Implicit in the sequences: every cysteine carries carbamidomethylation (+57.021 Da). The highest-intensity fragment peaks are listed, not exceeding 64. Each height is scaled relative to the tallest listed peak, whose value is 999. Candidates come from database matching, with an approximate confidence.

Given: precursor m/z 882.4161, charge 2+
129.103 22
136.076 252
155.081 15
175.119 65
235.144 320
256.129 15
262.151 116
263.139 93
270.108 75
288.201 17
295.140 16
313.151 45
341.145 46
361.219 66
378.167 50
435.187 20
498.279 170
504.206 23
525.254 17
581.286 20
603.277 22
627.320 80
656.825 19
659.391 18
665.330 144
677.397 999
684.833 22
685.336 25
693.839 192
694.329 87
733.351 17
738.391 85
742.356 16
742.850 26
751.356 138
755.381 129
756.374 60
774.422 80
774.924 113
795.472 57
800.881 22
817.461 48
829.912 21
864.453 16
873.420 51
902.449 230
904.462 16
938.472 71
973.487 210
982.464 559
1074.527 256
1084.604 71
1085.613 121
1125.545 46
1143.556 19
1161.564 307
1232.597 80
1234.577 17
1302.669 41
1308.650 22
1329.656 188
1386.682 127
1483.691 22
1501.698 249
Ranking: {"YVDGPASTAFQEHVSR": 0.90}
Modified residues: none | Precursor mass error: -5.6 ppm | Protein match: Lanosterol synthase (LSS, P48449) | Organism: Homo sapiens | Residues whose order the peaks leave open: none
Fragment assignments: 175.119 [y1]; 262.151 [y2]; 361.219 [y3]; 498.279 [y4]; 627.320 [y5]; 755.381 [y6]; 902.449 [y7]; 973.487 [y8]; 1074.527 [y9]; 1161.564 [y10]; 581.286 [y10++]; 1232.597 [y11]; 1329.656 [y12]; 665.330 [y12++]; 1386.682 [y13]; 693.839 [y13++]; 1501.698 [y14]; 751.356 [y14++]; 800.881 [y15++]; 263.139 [b2]; 378.167 [b3]; 435.187 [b4]; 603.277 [b6]; 1143.556 [y10-H2O]; 656.825 [y12-NH3++]; 684.833 [y13-H2O++]; 685.336 [y13-NH3++]; 1483.691 [y14-H2O]; 742.356 [y14-H2O++]; 742.850 [b14-H2O++]; 235.144 [a2]; 873.420 [p-H2O++]; 155.081 [internal GP]; 256.129 [internal PAS]; 270.108 [internal DGP]; 313.151 [internal GPAS]; 341.145 [internal DGPA]; 136.076 [imm(Y)]

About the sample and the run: The sample material stems from Homo sapiens. The sample: run type: fraction series; strain: Hep3B; material: cells; health: hepatocellular carcinoma; method: Q Exactive, data-dependent LC-MS/MS; fraction: fraction 3. Method used for fragmentation: HCD.